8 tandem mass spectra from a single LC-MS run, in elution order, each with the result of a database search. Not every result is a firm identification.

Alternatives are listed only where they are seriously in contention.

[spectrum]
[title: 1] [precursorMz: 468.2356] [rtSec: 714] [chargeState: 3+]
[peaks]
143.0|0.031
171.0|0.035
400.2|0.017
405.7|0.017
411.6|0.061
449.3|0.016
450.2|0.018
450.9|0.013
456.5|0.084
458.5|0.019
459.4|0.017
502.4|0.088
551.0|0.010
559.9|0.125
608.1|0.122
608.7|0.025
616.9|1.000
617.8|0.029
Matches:
1. GLNDGANAGDDKKK - 0.60
Assignments:
171.0  b2
411.6  y12^3
502.4  y10^2
559.9  y11^2
608.1  y12-H2O^2
616.9  y12^2

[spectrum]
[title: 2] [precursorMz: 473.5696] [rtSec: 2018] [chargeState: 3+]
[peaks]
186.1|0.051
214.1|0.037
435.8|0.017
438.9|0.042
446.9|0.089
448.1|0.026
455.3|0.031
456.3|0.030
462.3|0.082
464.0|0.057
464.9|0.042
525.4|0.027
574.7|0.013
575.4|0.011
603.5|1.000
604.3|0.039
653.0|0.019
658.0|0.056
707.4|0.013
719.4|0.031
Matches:
1. NVGVDNIDMDKAK - 0.90
Assignments:
186.1  a2
214.1  b2
525.4  y9^2
603.5  y11^2
707.4  y6

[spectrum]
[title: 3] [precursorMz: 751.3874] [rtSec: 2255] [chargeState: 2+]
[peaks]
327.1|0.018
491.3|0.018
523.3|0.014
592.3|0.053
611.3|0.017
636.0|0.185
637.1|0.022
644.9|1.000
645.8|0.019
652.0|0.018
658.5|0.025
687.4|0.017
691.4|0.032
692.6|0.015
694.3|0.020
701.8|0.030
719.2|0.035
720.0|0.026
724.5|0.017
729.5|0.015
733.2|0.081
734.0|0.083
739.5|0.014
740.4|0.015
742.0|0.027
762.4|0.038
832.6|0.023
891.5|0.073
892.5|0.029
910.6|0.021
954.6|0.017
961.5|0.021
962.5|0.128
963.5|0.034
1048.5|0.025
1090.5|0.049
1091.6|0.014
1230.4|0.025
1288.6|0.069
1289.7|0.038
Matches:
1. VNPTQAEAVTMAAAK - 0.99
Assignments:
491.3  y5
523.3  b5-NH3
592.3  y6
611.3  b6
636.0  y13-H2O^2
644.9  y13^2
691.4  y7
692.6  y7 M+1
701.8  y14^2
740.4  b7
762.4  y8
891.5  y9
910.6  b9
962.5  y10
963.5  y10 M+1
1090.5  y11
1091.6  y11 M+1
1288.6  y13
1289.7  y13 M+1

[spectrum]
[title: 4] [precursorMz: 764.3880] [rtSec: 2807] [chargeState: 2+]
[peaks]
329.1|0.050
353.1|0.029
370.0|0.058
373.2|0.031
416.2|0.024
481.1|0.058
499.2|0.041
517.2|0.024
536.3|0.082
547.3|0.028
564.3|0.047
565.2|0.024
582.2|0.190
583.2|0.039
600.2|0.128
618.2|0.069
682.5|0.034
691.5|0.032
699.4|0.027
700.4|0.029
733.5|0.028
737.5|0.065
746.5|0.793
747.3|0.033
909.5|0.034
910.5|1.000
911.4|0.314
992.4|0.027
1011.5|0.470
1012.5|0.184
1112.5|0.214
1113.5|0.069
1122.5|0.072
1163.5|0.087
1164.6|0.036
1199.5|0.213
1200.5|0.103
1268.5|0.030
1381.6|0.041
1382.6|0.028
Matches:
1. AGAESTTPNYYLLK - 0.99
Assignments:
329.1  b4
373.2  y3
416.2  b5
499.2  b6-H2O
517.2  b6
536.3  y4
600.2  b7-H2O
618.2  b7
699.4  y5
700.4  y12^2
910.5  y7
911.4  y7 M+1
992.4  b10
1011.5  y8
1012.5  y8 M+1
1112.5  y9
1113.5  y9 M+1
1199.5  y10
1200.5  y10 M+1
1268.5  b12
1381.6  b13

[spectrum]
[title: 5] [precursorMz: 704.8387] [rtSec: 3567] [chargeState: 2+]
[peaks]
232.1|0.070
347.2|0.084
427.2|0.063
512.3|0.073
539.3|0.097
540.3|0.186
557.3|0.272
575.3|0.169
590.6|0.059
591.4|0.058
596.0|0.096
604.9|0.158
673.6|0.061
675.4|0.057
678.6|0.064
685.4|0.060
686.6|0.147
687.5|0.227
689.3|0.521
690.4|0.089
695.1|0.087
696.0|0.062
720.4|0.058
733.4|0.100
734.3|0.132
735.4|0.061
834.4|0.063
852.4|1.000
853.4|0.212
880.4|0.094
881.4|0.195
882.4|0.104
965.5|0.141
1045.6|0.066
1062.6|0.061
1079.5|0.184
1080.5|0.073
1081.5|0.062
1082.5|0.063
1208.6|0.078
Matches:
1. SLENLYNDLDGR - 0.99
Assignments:
232.1  y2
347.2  y3
427.2  b4-NH3
539.3  b5-H2O
540.3  b5-NH3
557.3  b5
575.3  y5
596.0  y10-H2O^2
604.9  y10^2
689.3  y6
690.4  y6 M+1
720.4  b6
852.4  y7
853.4  y7 M+1
965.5  y8
1045.6  b9-NH3
1062.6  b9
1079.5  y9
1080.5  y9 M+1
1208.6  y10

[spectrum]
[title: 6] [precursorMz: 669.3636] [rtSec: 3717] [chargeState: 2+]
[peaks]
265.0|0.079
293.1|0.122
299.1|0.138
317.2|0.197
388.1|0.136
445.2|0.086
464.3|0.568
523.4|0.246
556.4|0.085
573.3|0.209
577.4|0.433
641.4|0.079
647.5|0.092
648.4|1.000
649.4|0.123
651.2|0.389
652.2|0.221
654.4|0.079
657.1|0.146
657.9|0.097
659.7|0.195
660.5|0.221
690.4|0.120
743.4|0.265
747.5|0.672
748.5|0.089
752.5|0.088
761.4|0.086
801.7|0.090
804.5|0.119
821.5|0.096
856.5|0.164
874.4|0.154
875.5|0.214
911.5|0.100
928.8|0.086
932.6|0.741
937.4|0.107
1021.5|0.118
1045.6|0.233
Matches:
1. EYIGQVALFAAR - 0.99
Assignments:
265.0  a2
293.1  b2
299.1  y3-H2O
317.2  y3
388.1  b3-H2O
445.2  b4-H2O
464.3  y4
523.4  y10^2
573.3  b5-H2O
577.4  y5
648.4  y6
649.4  y6 M+1
660.5  parent-H2O^2
690.4  b6
743.4  b7-H2O
747.5  y7
748.5  y7 M+1
761.4  b7
856.5  b8-H2O
874.4  b8
875.5  y8
932.6  y9
1021.5  b9
1045.6  y10

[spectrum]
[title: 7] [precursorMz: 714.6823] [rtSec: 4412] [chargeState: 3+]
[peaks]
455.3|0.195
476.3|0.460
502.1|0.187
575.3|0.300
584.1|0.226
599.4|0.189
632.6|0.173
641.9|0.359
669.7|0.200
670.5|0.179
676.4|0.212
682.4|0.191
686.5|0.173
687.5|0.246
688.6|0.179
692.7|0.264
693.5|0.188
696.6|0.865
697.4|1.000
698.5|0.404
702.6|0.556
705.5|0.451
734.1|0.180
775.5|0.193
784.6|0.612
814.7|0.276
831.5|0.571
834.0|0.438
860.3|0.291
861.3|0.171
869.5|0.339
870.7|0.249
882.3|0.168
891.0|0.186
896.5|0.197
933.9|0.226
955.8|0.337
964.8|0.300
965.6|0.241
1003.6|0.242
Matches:
1. VDFGSGIALETSDQFVAETR - 0.90
Assignments:
476.3  y4
575.3  y5
641.9  y11^2
676.4  b7
734.1  y13^2
775.5  b15-H2O^2
784.6  b15^2
834.0  b16^2
860.3  b9 or b17-H2O^2
869.5  b17^2
891.0  y17^2
933.9  b18^2
964.8  y18^2

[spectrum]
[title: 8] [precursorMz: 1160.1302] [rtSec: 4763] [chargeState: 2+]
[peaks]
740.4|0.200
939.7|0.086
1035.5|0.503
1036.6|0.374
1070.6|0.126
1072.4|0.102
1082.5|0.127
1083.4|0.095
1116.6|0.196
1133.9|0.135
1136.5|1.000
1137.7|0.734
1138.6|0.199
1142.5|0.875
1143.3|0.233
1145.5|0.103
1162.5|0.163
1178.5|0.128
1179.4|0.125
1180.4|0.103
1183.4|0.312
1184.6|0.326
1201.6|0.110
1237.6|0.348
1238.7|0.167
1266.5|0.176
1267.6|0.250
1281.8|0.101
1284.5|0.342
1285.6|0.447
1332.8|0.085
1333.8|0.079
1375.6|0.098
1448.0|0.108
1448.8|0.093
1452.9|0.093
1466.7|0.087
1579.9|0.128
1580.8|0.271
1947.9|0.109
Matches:
1. DIEVVAINDLTTPAM[Oxidation]LAYLLK - 0.90
Assignments:
740.4  b7
1035.5  y9
1036.6  y9 M+1
1082.5  b10
1083.4  b10 M+1
1136.5  y10
1137.7  y10 M+1
1183.4  b11
1237.6  y11
1238.7  y11 M+1
1266.5  b12-H2O
1267.6  b12-NH3
1284.5  b12
1332.8  y12-H2O
1333.8  y12-H2O M+1
1448.8  y13-NH3
1452.9  b14
1579.9  y14

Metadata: Proteolysis: trypsin. Note that the data were acquired on LTQ Orbitrap Velos with CID fragmentation. MS2 resolution: low (0.5 m/z tolerance).